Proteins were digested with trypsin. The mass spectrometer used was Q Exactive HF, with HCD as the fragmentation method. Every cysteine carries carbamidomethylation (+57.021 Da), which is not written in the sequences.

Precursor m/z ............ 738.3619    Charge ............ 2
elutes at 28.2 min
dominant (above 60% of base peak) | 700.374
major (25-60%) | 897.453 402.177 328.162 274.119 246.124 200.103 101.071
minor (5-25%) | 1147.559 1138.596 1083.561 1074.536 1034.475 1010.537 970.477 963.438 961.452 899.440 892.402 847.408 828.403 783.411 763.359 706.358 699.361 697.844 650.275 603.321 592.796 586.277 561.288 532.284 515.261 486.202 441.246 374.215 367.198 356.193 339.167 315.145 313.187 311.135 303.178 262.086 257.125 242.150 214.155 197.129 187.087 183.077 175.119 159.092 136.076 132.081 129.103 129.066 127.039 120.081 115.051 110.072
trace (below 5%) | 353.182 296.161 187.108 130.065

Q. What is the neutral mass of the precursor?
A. 1474.709 Da, which is the difference m/z − 1.00728 multiplied by 2.

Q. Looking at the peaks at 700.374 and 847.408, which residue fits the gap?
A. For a gap of 147.034, the match is methionine (M) with oxidation, with residue mass 147.035.

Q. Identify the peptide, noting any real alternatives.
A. SWQLNM[Oxidation]PAGTAGAR
ID confidence: 0.99
Not ruled out: none found

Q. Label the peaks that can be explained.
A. immonium Q (101.071), immonium W (159.092), y1 (175.119), internal-AGA (200.103), a2 (246.124), b2 (274.119), y3 (303.178), internal-QLN (356.193), y4 (374.215), b3 (402.177), b4 (515.261), y6 (532.284), y12-H2O++ (592.796), y7 (603.321), y8 (700.374), p-CH4SO++ (706.358), y9-CH4SO (783.411), y9 (847.408), y10-CH4SO (897.453), y10 (961.452), y11-CH4SO (1010.537), y11 (1074.536), y12-CH4SO (1138.596)

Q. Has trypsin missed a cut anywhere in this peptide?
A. Missed sites: 0.

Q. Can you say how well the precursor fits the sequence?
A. m/z calculated: 738.3566. Resulting error: +7.1 ppm.